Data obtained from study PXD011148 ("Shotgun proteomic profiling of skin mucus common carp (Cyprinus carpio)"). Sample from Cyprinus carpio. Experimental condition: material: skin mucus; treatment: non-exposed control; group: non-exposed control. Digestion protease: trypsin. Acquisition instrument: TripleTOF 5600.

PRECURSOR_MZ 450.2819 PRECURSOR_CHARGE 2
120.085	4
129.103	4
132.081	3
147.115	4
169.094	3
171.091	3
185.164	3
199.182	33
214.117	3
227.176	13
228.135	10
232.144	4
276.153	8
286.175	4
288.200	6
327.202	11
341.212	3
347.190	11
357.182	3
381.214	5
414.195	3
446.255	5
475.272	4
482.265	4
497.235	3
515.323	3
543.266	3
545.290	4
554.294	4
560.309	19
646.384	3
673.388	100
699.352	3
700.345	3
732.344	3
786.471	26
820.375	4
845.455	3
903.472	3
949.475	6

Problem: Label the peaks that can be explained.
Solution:
m/z 129.103: y1-H2O
m/z 147.115: y1
m/z 199.182: a2
m/z 214.117: internal-NV
m/z 227.176: b2
m/z 228.135: internal-LN
m/z 276.153: y2
m/z 327.202: internal-LNV
m/z 347.190: y3
m/z 414.195: internal-NVAE
m/z 446.255: y4
m/z 560.309: y5
m/z 673.388: y6
m/z 786.471: y7

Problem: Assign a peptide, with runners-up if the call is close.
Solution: LLLNVAEK
Match probability: 99%
Alternative assignments: -

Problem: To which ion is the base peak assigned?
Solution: Identity of m/z 673.388: y6 - the last 6 residues (LNVAEK), charge 1+.

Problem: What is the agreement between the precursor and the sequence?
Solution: Theoretical m/z 450.2817; mass error +0.5 ppm.

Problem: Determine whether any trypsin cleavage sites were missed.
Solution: None.

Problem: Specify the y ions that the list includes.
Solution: y1, y2, y3, y4, y5, y6 and y7.